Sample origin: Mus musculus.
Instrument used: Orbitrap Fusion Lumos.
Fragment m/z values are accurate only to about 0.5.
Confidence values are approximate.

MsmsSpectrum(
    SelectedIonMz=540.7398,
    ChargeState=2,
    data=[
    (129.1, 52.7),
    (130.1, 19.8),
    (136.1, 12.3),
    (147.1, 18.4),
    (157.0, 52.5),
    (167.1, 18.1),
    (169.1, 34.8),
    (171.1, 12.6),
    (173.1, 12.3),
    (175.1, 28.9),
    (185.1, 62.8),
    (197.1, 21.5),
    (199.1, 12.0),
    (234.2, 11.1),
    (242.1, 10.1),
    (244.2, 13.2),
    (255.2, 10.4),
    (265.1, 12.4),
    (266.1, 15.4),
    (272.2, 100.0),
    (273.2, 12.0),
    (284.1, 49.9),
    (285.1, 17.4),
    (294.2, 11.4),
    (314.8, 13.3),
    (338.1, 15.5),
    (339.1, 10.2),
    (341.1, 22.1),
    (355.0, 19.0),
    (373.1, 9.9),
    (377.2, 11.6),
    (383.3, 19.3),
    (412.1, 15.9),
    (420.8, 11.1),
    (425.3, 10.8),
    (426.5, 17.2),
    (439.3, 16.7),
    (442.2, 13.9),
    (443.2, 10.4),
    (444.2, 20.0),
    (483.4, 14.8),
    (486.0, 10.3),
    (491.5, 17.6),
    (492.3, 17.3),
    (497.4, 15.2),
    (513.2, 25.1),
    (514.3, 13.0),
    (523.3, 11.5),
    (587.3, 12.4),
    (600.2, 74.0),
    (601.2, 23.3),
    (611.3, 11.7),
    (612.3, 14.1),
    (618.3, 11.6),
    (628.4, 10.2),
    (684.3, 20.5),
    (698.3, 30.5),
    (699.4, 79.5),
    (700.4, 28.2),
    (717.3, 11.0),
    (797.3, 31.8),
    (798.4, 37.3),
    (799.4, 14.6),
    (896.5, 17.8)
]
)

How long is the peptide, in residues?
A total of 10 residues.

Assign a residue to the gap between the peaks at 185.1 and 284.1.
That is a gap of 99.0, so it matches valine (V) (residue mass 99.1).

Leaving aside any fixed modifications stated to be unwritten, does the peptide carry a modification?
Yes: phosphorylation on S8.

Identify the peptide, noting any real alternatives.
SPVVSGDS[Phospho]PR, 0.99

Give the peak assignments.
157.0 = a2, 167.1 = b2-H2O, 175.1 = y1, 185.1 = b2, 255.2 = y2-NH3, 266.1 = b3-H2O, 272.2 = y2, 284.1 = b3, 383.3 = b4, 439.3 = y3, 497.4 = y9^2, 513.2 = y5-H3PO4, 600.2 = y6-H3PO4, 601.2 = y6-H3PO4 iso1, 611.3 = y5, 698.3 = y6, 699.4 = y7-H3PO4, 700.4 = y7-H3PO4 iso1, 797.3 = y7, 798.4 = y8-H3PO4, 799.4 = y8-H3PO4 iso1, 896.5 = y8

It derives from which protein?
Lateral signaling target protein 2 homolog (Zfyve28, Q6ZPK7), residues 679 to 688.